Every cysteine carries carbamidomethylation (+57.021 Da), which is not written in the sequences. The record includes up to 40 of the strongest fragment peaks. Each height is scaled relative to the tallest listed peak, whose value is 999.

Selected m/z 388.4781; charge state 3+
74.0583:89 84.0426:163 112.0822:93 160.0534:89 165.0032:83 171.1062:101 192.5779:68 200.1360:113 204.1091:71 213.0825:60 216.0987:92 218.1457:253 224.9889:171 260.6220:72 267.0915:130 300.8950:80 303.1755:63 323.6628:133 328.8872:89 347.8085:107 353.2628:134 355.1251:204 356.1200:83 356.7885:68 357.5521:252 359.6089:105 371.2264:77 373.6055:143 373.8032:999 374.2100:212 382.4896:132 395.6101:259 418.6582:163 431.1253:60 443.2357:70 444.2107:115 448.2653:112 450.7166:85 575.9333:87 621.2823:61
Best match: TNCNFDAAGR + a calcium ion in place of two protons (+37.947 Da) (site open) 40%
Measured neutral mass: 1162.412 Da
Explained peaks:
* 374.2100 = y4
* 216.0987 = b2
* 303.1755 = y3

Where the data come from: The sample originates from Morus alba. Conditions of this sample: material: suspension culture cells; extract: total protein, phenol extraction, tryptic digest; time: 72 h. Digestion protease: trypsin. The peptide ions were fragmented by CID; the mass spectrometer was 6550 iFunnel Q-TOF LC/MS.